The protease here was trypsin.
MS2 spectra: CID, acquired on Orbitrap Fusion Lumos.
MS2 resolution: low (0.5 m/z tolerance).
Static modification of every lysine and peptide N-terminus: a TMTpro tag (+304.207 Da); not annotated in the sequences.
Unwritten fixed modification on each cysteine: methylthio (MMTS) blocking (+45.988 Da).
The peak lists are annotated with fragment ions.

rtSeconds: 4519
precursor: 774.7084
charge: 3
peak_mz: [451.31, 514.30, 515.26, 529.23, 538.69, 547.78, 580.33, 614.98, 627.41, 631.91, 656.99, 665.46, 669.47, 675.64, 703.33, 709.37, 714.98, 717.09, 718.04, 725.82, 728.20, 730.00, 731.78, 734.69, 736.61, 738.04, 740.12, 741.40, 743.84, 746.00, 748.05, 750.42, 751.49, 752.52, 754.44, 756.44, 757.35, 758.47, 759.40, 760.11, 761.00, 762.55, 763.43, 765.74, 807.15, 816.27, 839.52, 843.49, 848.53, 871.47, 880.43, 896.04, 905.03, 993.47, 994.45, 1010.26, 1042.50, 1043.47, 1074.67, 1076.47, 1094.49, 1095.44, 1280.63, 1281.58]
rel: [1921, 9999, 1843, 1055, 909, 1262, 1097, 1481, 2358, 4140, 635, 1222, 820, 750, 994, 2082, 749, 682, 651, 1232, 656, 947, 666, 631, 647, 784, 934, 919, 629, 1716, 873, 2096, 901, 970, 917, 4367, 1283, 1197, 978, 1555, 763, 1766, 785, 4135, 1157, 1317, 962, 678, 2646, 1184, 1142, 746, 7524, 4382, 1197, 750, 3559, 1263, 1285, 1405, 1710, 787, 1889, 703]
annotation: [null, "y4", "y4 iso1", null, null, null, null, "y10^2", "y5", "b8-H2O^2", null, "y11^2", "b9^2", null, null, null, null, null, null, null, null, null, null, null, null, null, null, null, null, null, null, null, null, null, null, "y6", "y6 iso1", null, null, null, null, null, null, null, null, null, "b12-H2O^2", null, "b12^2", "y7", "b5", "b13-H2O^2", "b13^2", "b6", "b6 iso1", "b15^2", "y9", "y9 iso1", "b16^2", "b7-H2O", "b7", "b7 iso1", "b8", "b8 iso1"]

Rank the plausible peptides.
{"TDDDEITWGNDELPIER": "99%"}